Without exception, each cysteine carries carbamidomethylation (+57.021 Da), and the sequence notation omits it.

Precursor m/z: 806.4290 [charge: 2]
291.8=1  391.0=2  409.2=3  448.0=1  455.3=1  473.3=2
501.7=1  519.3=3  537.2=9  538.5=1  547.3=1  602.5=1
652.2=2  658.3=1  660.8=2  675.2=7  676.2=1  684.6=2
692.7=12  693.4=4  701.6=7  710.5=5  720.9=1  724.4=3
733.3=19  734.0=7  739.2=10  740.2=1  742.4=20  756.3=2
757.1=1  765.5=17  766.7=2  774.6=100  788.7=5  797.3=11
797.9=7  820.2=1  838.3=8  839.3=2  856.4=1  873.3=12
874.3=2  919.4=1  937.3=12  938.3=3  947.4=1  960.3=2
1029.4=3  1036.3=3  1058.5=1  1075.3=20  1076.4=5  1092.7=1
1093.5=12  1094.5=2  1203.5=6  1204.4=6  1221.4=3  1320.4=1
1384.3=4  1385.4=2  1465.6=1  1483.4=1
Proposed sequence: KVYQGVVVSDKM[Oxidation]DK 99%
Mods: oxidation on M12
Molecular formula: C70H118N18O23S
Calculated monoisotopic mass: 1610.8338 Da
Precursor mass error: +6.0 ppm
Cleavages seen: 11 of 13
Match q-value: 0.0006
Organism: Trichococcus patagoniensis
Neutral mass: 1610.843 Da
Order not fixed by the main ion series: M12-K14
Explained peaks:
ion	m/z
y3	409.2
y4	537.2
y5	652.2
b6	675.2
b6 iso1	676.2
y12^2	692.7
b13^2 or y13-18^2	733.3
y6	739.2
y6 iso1	740.2
y13^2	742.4
b7-18	756.3
b7	774.6
p-18^2	797.3
y7	838.3
y7 iso1	839.3
b8	873.3
b8 iso1	874.3
y8	937.3
y8 iso1	938.3
b9	960.3
y9	1036.3
b10 or y10-18	1075.3
y10	1093.5
y10 iso1	1094.5
y11	1221.4

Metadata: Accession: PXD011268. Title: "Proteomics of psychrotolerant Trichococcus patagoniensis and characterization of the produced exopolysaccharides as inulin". The specimen is from Trichococcus patagoniensis. Sample details: strain: DSM 18806T; material: cells; treatment: growth at 0 °C; extract: French press lysate, in-gel tryptic digest; fraction: gel slice d. The enzyme used for digestion was trypsin. Recorded with CID fragmentation (instrument: LTQ Orbitrap). Fragment m/z values are accurate only to about 0.5.